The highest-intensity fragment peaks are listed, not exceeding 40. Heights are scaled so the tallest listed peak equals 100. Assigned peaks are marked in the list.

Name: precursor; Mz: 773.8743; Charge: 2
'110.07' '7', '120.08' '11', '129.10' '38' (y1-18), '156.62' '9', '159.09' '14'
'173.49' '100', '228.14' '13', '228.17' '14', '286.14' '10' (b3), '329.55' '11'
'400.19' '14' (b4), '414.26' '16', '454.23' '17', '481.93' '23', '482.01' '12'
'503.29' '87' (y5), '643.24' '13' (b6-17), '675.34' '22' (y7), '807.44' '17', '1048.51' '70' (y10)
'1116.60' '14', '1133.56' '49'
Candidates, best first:
  GDINVC[Carboxymethyl]IVGDPSTAK (high, 90%)
Mods: carboxymethylation on C6
Calculated mass: 1545.7345 Da
Intensity explained: 44%
Bonds covered: 5 of 14
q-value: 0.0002
Measured neutral mass: 1545.734 Da
Order not shown by the fragments: G1-I3, C6-V8, G9-D10, P11-K15

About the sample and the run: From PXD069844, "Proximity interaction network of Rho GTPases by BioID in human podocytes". This one is from Homo sapiens. The protease used was trypsin. Spectrometer: Orbitrap Fusion.